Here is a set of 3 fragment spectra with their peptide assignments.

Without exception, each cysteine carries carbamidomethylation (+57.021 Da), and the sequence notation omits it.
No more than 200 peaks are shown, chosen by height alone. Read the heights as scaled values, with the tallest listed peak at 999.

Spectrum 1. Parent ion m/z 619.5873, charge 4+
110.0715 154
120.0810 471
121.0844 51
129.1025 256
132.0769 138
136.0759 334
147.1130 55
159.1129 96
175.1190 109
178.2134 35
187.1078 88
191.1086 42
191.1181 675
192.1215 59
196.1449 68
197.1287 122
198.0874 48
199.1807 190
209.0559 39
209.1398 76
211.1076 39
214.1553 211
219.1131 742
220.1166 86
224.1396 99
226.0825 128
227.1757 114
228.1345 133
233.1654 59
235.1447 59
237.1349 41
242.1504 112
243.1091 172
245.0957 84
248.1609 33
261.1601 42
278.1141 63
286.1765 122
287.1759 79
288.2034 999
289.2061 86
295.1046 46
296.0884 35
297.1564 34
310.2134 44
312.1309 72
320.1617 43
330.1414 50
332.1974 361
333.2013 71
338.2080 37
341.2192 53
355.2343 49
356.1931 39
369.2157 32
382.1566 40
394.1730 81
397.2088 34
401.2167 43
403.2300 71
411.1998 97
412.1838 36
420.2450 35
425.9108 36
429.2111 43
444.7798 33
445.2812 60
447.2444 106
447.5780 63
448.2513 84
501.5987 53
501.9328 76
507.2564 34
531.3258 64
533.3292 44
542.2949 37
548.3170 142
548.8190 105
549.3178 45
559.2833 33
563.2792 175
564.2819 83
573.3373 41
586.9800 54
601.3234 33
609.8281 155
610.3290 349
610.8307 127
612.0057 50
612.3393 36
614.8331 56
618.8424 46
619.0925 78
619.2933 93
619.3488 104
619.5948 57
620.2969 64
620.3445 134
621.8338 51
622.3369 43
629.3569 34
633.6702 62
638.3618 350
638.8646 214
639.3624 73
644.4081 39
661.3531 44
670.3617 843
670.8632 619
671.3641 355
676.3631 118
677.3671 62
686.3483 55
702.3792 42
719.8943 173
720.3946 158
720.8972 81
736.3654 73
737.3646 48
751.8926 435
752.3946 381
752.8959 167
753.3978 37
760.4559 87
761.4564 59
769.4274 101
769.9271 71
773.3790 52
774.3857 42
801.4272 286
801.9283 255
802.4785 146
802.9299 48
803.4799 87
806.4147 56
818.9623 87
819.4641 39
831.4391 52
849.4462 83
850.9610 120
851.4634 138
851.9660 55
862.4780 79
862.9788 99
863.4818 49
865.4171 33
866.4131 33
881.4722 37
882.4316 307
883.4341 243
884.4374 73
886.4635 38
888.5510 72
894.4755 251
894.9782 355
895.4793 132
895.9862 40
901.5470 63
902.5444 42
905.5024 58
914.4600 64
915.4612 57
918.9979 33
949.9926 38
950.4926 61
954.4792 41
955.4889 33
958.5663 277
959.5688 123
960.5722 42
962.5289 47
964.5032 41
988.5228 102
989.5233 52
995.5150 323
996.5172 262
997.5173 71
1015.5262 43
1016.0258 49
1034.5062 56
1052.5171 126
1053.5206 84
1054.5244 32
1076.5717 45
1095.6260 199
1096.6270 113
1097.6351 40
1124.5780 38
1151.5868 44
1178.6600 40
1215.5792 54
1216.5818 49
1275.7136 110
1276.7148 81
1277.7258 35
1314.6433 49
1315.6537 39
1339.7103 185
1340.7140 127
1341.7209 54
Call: AFLLNQSVVYPM[+15.9949]HGVGTIKDIR selected as M+1, 98%
Elemental formula: C112H180N30O31S | Bond coverage: 18 of 21
Ion assignments:
110.0715,immonium H
120.0810,immonium F
121.0844,immonium F isotope
136.0759,immonium Y
159.1129,SV-28 internal
175.1190,y1
187.1078,SV internal
191.1181,a2
192.1215,a2 isotope
199.1807,LL-28 internal
219.1131,b2
220.1166,b2 isotope
227.1757,LL internal
228.1345,LN internal
233.1654,FL-28 internal
243.1091,NQ internal
245.0957,PM[+15.9949] internal
261.1601,FL internal
286.1765,SVV internal
288.2034,y2
289.2061,y2 isotope
312.1309,NQS-18 internal
330.1414,NQS internal
332.1974,b3
333.2013,b3 isotope
341.2192,LLN internal
356.1931,LNQ internal
382.1566,PM[+15.9949]H internal
403.2300,y3
429.2111,NQSV internal
445.2812,b4
447.2444,y12^3+
447.5780,y12^3+ isotope
501.5987,y13^3+
501.9328,y13^3+ isotope
531.3258,y4
542.2949,b5-17
548.3170,y10^2+
548.8190,y10^2+ isotope
549.3178,y10^2+ 2nd isotope
614.8331,p-18^4+
621.8338,y11^2+
622.3369,y11^2+ isotope
638.3618,y12-64^2+
638.8646,y12-64^2+ isotope
639.3624,y12-64^2+ 2nd isotope
644.4081,y5
661.3531,y12-18^2+
670.3617,y12^2+
670.8632,y12^2+ isotope
671.3641,y12^2+ 2nd isotope
719.8943,y13-64^2+
720.3946,y13-64^2+ isotope
720.8972,y13-64^2+ 2nd isotope
751.8926,y13^2+
752.3946,y13^2+ isotope
752.8959,y13^2+ 2nd isotope
753.3978,y13^2+ 3rd isotope
769.4274,y14-64^2+
769.9271,y14-64^2+ isotope
801.4272,y14^2+
801.9283,y14^2+ isotope
802.4785,y7
803.4799,y7 isotope
818.9623,y15-64^2+
819.4641,y15-64^2+ isotope
850.9610,y15^2+
851.4634,y15^2+ isotope
851.9660,y15^2+ 2nd isotope
862.4780,y16-64^2+
862.9788,y16-64^2+ isotope
863.4818,y16-64^2+ 2nd isotope
894.4755,y16^2+
894.9782,y16^2+ isotope
895.4793,y16^2+ 2nd isotope
895.9862,y16^2+ 3rd isotope
901.5470,y8
902.5444,y8 isotope
949.9926,y17-17^2+
950.4926,y17-17^2+ isotope
958.5663,y9
959.5688,y9 isotope
960.5722,y9 2nd isotope
1015.5262,y18^2+
1016.0258,y18^2+ isotope
1095.6260,y10
1096.6270,y10 isotope
1097.6351,y10 2nd isotope
1178.6600,y11-64
1275.7136,y12-64
1276.7148,y12-64 isotope
1277.7258,y12-64 2nd isotope
1339.7103,y12
1340.7140,y12 isotope
1341.7209,y12 2nd isotope

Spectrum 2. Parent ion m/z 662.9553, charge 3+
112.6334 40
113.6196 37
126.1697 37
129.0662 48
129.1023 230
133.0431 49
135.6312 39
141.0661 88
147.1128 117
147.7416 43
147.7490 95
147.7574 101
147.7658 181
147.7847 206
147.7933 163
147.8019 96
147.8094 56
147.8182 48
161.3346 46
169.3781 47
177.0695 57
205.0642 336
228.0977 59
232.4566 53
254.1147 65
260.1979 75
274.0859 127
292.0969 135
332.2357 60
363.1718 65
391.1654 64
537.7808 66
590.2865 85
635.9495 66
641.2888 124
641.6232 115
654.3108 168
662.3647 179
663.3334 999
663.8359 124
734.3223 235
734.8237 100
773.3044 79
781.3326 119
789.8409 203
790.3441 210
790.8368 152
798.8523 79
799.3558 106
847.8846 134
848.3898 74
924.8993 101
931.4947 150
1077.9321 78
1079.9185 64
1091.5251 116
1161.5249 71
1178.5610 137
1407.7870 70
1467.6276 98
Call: M[+15.9949]GSVQCESCNSNKNNIK selected as M+1, 99%
Elemental formula: C75H128N26O31S3 | Bond coverage: 10 of 16
Ion assignments:
129.1023,y1-18
133.0431,immonium C(cam)
141.0661,b2-64
147.1128,y1
177.0695,a2
205.0642,b2
228.0977,b3-64
260.1979,y2
274.0859,b3-18
292.0969,b3
363.1718,a4
391.1654,b4
641.2888,p-64^3+
641.6232,p-64^3+ isotope
654.3108,y11^2+
734.3223,y12^2+
734.8237,y12^2+ isotope
789.8409,y13-17^2+
790.3441,y13-17^2+ isotope
790.8368,y13-17^2+ 2nd isotope
847.8846,y14^2+
848.3898,y14^2+ isotope
931.4947,y8
1091.5251,y9
1161.5249,y10-17
1178.5610,y10
1467.6276,y12

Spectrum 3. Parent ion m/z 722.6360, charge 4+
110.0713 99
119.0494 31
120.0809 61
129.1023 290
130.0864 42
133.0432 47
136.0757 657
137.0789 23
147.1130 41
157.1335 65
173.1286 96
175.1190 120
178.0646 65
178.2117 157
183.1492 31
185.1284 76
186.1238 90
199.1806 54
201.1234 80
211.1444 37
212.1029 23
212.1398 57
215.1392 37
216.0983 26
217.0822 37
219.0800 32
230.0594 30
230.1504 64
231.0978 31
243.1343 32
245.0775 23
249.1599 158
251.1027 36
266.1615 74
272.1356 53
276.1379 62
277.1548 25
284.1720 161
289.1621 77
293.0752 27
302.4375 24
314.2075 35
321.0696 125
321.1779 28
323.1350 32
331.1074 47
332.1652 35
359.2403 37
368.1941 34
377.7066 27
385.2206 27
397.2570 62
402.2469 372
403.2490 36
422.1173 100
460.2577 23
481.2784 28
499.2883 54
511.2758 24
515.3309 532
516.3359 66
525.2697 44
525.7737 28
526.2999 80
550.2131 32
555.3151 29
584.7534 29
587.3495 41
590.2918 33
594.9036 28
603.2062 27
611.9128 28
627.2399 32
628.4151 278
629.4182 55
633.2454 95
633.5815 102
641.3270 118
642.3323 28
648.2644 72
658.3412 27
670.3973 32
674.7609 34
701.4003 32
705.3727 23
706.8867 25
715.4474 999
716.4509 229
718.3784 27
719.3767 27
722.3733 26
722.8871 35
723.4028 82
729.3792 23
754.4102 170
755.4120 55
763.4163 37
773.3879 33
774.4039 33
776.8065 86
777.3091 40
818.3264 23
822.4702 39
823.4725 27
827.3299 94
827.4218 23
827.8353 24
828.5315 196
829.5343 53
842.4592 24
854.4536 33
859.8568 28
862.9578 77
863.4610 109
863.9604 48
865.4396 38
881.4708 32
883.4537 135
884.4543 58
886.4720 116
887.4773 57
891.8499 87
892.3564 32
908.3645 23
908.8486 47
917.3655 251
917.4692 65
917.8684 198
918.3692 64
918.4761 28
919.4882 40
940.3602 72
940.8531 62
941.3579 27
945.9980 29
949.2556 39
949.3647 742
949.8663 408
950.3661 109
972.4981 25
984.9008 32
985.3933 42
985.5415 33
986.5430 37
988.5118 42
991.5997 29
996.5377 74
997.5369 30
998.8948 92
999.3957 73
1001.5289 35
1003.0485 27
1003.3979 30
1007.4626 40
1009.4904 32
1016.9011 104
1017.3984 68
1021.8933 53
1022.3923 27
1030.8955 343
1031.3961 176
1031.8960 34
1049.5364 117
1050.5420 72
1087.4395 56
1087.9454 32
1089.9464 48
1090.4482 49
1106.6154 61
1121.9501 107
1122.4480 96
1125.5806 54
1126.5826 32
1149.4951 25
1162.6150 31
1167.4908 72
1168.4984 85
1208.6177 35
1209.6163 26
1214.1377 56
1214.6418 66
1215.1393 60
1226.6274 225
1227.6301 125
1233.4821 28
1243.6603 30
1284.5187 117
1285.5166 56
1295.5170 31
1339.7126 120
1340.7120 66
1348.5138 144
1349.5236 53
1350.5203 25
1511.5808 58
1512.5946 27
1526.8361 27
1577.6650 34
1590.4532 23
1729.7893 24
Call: IAM[+15.9949]KPLSEYLAEGKITELELDEIHK selected as M+1, 99%
Elemental formula: C129H212N30O42S | Bond coverage: 18 of 24
Ion assignments:
110.0713,immonium H
129.1023,y1-18
130.0864,y1-17
136.0757,immonium Y
137.0789,immonium Y isotope
147.1130,y1
157.1335,a2
185.1284,b2
266.1615,y2-18
284.1720,y2
332.1652,b3
377.7066,y6^2+
397.2570,y3
460.2577,b4
525.2697,b9^2+
525.7737,b9^2+ isotope
526.2999,y4
590.2918,PLSEY internal
641.3270,y5
642.3323,y5 isotope
670.3973,b6
754.4102,y6
755.4120,y6 isotope
822.4702,b8-64
823.4725,b8-64 isotope
862.9578,y15^2+
863.4610,y15^2+ isotope
863.9604,y15^2+ 2nd isotope
865.4396,y7-18
881.4708,b16^2+
883.4537,y7
884.4543,y7 isotope
886.4720,b8
887.4773,b8 isotope
945.9980,b17^2+
985.5415,b9-64
986.5430,b9-64 isotope
996.5377,y8
997.5369,y8 isotope
1049.5364,b9
1050.5420,b9 isotope
1125.5806,y9
1126.5826,y9 isotope
1162.6150,b10
1208.6177,y10-18
1209.6163,y10-18 isotope
1214.1377,y21^2+
1214.6418,y21^2+ isotope
1215.1393,y21^2+ 2nd isotope
1226.6274,y10
1227.6301,y10 isotope
1339.7126,y11
1340.7120,y11 isotope

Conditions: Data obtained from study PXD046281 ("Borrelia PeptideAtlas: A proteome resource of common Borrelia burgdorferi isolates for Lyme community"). The sample is from Borreliella burgdorferi. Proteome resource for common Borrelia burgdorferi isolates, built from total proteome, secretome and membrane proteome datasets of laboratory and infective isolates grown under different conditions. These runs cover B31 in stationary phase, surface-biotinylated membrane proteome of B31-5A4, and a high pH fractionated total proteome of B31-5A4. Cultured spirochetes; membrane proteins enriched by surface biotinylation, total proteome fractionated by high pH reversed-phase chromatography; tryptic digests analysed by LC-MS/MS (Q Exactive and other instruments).